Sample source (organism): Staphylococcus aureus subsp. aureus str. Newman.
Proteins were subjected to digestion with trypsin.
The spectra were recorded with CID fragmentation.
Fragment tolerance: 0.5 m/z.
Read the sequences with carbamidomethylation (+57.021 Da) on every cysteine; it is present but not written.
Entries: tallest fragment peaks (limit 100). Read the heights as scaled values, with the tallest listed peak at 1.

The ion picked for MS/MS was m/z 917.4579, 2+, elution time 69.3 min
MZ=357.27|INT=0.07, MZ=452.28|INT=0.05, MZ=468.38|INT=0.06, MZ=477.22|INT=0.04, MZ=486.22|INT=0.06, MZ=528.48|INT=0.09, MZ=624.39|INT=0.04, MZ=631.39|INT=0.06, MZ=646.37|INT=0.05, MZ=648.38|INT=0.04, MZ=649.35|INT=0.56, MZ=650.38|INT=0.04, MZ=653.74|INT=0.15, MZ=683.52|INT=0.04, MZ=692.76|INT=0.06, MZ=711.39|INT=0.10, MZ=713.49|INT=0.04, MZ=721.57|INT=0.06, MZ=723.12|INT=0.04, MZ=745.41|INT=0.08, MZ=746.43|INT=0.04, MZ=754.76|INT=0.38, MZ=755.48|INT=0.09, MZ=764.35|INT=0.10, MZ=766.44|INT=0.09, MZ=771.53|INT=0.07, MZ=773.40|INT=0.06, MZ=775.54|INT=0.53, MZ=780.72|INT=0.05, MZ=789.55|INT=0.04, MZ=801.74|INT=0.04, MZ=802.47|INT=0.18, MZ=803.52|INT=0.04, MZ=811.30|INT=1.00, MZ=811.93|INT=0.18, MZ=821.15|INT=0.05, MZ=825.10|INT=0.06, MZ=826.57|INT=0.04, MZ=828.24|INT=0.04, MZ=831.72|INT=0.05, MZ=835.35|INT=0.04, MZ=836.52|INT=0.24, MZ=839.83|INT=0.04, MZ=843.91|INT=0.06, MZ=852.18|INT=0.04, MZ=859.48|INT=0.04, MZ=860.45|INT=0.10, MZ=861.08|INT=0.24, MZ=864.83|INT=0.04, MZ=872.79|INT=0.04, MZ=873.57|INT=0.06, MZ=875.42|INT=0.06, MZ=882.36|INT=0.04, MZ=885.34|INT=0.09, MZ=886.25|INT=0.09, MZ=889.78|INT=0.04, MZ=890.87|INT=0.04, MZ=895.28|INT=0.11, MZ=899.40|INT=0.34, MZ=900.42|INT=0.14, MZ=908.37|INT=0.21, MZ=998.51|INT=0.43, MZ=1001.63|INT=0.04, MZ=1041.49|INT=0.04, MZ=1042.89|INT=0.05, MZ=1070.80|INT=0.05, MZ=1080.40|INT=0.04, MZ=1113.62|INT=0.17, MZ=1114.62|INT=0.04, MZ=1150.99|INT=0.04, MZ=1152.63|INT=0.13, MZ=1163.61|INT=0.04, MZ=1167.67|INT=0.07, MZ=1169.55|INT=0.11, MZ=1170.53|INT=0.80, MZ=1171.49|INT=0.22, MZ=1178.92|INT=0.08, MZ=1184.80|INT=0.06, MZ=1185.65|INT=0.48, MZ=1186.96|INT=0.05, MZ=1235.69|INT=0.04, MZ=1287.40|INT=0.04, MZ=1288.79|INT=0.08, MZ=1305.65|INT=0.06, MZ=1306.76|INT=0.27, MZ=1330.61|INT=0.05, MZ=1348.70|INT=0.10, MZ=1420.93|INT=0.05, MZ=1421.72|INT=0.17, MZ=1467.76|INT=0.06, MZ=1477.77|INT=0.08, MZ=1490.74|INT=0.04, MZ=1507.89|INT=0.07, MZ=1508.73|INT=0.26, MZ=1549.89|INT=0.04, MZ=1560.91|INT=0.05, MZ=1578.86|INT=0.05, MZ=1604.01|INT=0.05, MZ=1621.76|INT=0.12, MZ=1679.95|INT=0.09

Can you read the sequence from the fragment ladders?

The 2+ precursor ion, m/z 917.4579, has neutral mass 1832.901 Da.

y-ion ladder, read starting at the C-terminus, from H2O plus a proton (19.018):
y 357.27: +338.25 = an open gap
y 486.22: +128.95 = E
y 649.35: +163.13 = Y
y 764.35: +115.00 = D
y 998.51: +234.16 = perhaps A + Y, or F + S, or H + P, or M(+15.99) + S (order unknown)
y 1113.62: +115.11 = D
y 1170.53: +56.91 = G
y 1306.76: +136.23 = an open gap
y 1421.72: +114.96 = D
y 1508.73: +87.01 = S
y 1621.76: +113.03 = L/I
From: last y ion; to: whole peptide (MH+); difference: 212.15 = perhaps D + P, or L/I + V (order unknown)

Series: b; read from: N-terminus; start: a proton (1.007):
b 528.48: +527.47 = an open gap
b 721.57: +193.09 = an open gap
b 836.52: +114.95 = D
b 1185.65: +349.13 = perhaps W + Y (order unknown)
b 1348.70: +163.05 = Y
b 1477.77: +129.07 = E
b 1578.86: +101.09 = T
b 1679.95: +101.09 = T
Whole peptide (MH+, less water) minus the last b ion: 135.95 = an open gap

So far the sequence reads [gap 212.15]LSD[gap 136.23]GD[gap 234.16]DYETT[gap 135.95], with masses in place of the unread parts. Read L as L or I.

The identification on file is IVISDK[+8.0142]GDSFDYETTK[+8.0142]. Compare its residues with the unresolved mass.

The gap of 212.15 is IV, calculated 212.152.
The gap of 136.23 is K[+8.0142], calculated 136.109.
The gap of 234.16 is SF, calculated 234.100.
The gap of 135.95 is K[+8.0142], calculated 136.109.
Calculated mass 1832.901 Da; observed 1832.901 Da.

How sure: 0.99
Interpreted peaks: 357.27: y3 | 468.38: y4-H2O | 486.22: y4 | 528.48: b5 | 631.39: y5-H2O | 646.37: b6-H2O | 649.35: y5 | 650.38: y5 13C | 653.74: y11++ | 711.39: y12++ | 721.57: b7 | 754.76: y13++ | 764.35: y6 | 802.47: y14-H2O++ | 811.30: y14++ | 836.52: b8 | 861.08: y15++ | 908.37: precursor-H2O++ | 998.51: y8 | 1113.62: y9 | 1114.62: y9 13C | 1152.63: y10-H2O | 1167.67: b11-H2O | 1170.53: y10 | 1171.49: y10 13C | 1185.65: b11 | 1306.76: y11 | 1330.61: b12-H2O | 1348.70: b12 | 1421.72: y12 | 1477.77: b13 | 1490.74: y13-H2O | 1508.73: y13 | 1578.86: b14 | 1621.76: y14 | 1679.95: b15